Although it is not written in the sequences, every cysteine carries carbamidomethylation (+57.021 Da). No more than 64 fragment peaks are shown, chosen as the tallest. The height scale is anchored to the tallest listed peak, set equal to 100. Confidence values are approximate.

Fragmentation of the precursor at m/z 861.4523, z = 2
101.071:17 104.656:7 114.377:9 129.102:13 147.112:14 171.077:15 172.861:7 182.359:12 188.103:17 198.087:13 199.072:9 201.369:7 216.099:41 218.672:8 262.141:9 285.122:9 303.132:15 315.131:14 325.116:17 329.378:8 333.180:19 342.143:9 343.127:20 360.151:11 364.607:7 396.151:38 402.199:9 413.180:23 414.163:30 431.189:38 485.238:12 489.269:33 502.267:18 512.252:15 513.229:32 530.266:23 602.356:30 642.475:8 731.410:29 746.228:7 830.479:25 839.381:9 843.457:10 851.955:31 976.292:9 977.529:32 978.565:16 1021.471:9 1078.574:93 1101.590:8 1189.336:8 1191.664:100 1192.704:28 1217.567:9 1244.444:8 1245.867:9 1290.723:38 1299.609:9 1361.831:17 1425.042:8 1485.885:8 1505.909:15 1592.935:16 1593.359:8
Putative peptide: QSGSAVITFVEIGVADK via the M+1 peak, 0.90
Modifications: none; Backbone bonds with an ion: 11 of 16; From protein: N-myc-interactor (NMI, Q13287); Organism: Homo sapiens; Measured neutral mass: 1720.890 Da (M+1 peak)
Peaks accounted for: 147.112 is y1+ | 262.141 is y2+ | 333.180 is y3+ | 489.269 is y5+ | 602.356 is y6+ | 977.529 is y9+ | 1078.574 is y10+ | 1191.664 is y11+ | 1290.723 is y12+ | 216.099 is b2+ | 360.151 is b4+ | 431.189 is b5+ | 530.266 is b6+ | 129.102 is y1-H2O+ | 198.087 is b2-H2O+ | 199.072 is b2-NH3+ | 342.143 is b4-H2O+ | 343.127 is b4-NH3+ | 413.180 is b5-H2O+ | 414.163 is b5-NH3+ | 512.252 is b6-H2O+ | 513.229 is b6-NH3+ | 101.071 is a1+ | 188.103 is a2+ | 851.955 is precursor-H2O++ | 303.132 is int(SGSA)

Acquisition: Biological source: Homo sapiens. For digestion, trypsin was used. Fragmentation mode: HCD.